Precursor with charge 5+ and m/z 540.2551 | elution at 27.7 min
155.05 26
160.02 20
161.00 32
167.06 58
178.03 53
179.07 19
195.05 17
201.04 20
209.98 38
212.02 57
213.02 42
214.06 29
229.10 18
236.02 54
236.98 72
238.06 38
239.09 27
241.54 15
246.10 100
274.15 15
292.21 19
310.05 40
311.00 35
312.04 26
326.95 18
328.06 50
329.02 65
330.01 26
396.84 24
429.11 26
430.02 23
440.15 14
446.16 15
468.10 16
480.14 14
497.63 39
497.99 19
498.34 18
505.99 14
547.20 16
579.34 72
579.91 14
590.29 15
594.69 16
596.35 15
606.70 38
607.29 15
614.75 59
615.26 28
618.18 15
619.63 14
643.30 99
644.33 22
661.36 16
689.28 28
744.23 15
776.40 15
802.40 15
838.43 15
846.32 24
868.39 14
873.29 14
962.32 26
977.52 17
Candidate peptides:
#1 C(+57.02)IC(+57.02)RPGFAPSHEPH(+57.02)HC(+57.02)TPARPR	0.45
#2 C(+57.02)IC(+57.02)RPGFAPSH(+57.02)EPHHC(+57.02)TPARPR	0.25
#3 C(+57.02)IC(+57.02)RPGFAPSHEPHH(+57.02)C(+57.02)TPARPR	0.10
#4 C(+57.02)IC(+57.02)RPGFAPSHE(+57.02)PHHC(+57.02)TPARPR	0.10
Same sequence; the site is what is uncertain.
Measured neutral mass: 2696.239 Da
Peaks accounted for, taking the likeliest candidate: 246.10: a2+; 643.30: y10++; 579.34: y14+++ or y5-NH3+; 962.32: b8+; 497.99: y8++ or b13-H2O+++; 977.52: y16++ or y8-NH3+; 547.20: y13+++; 744.23: b6+; 590.29: b4+; 776.40: y12++; 446.16: b7++; 274.15: b2+; 596.35: y5+; 873.29: b7-H2O+; 868.39: y14++

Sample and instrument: Enzymatic digestion was performed using trypsin. The peptide ions were fragmented by HCD. Fragment m/z values are accurate only to about 0.5.